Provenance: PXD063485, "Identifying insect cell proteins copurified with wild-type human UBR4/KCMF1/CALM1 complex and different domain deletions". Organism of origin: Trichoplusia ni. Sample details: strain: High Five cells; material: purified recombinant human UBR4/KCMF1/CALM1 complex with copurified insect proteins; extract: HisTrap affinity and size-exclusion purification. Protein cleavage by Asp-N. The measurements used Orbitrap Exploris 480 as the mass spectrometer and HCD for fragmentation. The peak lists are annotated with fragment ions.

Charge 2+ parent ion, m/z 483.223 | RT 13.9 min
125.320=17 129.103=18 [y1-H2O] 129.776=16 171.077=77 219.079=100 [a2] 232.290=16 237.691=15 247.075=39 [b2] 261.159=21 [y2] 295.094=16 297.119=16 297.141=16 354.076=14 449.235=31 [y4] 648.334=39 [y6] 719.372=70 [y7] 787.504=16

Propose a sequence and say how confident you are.
#1 DMAAQTSNK [99%]

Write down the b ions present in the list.
b2.